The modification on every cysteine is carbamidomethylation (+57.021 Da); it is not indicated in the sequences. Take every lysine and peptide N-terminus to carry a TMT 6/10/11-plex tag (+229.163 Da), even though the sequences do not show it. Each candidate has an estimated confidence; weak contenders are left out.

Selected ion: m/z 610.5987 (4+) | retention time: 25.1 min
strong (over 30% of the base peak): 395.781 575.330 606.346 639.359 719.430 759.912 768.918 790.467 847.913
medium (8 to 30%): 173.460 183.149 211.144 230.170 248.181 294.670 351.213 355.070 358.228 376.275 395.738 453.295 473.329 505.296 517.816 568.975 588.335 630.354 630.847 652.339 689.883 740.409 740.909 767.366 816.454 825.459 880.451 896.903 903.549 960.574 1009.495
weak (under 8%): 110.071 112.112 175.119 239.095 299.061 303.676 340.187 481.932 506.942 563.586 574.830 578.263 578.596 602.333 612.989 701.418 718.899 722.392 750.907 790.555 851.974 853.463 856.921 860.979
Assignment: QFTLALGTTQDEN[Deamidated]GKK
How sure: 99%
Chemical formula: C99[13C]12H182N23[15N]3O34
Monoisotopic mass: 2438.3625 Da
Precursor error: +1.3 ppm
Share of listed intensity explained: 63%
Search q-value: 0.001
Precursor neutral mass: 2438.366 Da
Residues whose order the peaks leave open: G14-K15
Fragment assignments:
230.170,tag ion
358.228,b1
376.275,y1
395.781,y3(2+)
453.295,y4(2+)
505.296,b2
517.816,y5(2+)
575.330,y6(2+)
588.335,b3-H2O
606.346,b3
630.354,y7-H2O(2+)
630.847,y7-NH3(2+)
639.359,y7(2+)
689.883,y8(2+)
701.418,b4-H2O
719.430,b4
740.409,y9(2+)
740.909,y9(2+)+i
759.912,y10-H2O(2+)
768.918,y10(2+)
790.467,b5
790.555,y3
816.454,y11-H2O(2+)
825.459,y11(2+)
851.974,y12-H2O(2+)
860.979,y12(2+)
903.549,b6
960.574,b7

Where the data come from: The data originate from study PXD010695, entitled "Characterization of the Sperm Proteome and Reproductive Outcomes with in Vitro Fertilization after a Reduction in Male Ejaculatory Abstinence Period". Source species: Homo sapiens. The sample: material: sperm from semen; clinical group: normal. The protease here was trypsin. Setup: Orbitrap Fusion, HCD.